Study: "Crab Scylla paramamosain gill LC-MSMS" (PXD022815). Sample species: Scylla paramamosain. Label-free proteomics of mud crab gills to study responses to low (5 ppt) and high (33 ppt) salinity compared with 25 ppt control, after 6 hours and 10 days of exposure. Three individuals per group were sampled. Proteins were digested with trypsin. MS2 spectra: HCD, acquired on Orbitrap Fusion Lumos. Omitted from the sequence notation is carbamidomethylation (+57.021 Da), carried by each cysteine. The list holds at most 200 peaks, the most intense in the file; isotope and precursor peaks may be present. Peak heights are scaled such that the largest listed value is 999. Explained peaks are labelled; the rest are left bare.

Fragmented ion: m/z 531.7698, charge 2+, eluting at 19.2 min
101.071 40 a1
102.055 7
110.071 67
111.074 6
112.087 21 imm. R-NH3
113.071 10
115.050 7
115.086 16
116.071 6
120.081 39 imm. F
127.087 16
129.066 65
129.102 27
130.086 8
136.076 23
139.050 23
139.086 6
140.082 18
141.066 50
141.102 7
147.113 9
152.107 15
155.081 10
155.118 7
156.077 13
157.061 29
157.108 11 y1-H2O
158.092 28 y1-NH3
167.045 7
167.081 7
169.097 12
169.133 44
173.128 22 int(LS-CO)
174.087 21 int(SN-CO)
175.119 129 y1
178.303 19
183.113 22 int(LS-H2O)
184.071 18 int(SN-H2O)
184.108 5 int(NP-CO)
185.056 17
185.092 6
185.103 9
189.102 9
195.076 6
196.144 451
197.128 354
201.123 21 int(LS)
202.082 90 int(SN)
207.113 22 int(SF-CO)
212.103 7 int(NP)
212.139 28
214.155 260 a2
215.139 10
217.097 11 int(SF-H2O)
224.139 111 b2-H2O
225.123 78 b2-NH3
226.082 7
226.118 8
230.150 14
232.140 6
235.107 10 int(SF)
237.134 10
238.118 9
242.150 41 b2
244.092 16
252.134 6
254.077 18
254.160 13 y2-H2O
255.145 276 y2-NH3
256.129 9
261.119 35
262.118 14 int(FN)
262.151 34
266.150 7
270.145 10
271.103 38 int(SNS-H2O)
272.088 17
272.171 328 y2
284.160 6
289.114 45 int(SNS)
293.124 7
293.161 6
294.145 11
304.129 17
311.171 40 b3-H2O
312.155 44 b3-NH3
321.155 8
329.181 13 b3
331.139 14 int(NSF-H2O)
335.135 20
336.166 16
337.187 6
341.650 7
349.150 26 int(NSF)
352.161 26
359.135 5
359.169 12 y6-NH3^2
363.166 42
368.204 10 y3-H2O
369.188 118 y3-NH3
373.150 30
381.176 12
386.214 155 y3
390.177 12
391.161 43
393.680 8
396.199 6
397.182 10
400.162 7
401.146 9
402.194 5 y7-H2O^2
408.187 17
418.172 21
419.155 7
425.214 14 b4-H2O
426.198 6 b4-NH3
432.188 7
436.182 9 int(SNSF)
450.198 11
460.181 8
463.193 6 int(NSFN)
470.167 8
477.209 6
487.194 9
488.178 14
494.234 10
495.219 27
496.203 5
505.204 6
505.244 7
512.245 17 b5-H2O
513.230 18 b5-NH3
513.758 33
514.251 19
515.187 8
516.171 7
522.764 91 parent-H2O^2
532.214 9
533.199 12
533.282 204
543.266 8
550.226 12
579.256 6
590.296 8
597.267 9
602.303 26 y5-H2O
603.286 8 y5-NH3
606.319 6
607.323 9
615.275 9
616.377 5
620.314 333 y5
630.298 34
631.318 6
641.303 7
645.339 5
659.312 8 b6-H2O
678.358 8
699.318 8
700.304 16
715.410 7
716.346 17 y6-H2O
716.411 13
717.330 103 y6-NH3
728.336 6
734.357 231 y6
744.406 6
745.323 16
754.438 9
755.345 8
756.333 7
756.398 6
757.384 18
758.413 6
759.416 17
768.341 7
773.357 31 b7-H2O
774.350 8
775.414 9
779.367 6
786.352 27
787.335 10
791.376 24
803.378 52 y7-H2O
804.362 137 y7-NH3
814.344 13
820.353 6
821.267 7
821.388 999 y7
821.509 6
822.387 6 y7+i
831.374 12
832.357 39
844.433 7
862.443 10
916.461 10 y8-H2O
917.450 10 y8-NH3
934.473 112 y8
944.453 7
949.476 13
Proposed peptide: QLSNSFNPR (confident)
Modified residues: none
Molecular formula: C45H71N15O15
Precursor mass error: -0.3 ppm
Bonds covered: 7 of 8
Protein match: Tyrosinase copper-binding domain-containing protein (O3P69_004987, A0AAW0UCQ1)
Protein positions: 48-56
Protein's organism: Scylla paramamosain
Neutral mass: 1061.525 Da
Stretches of unproven order: S5-F6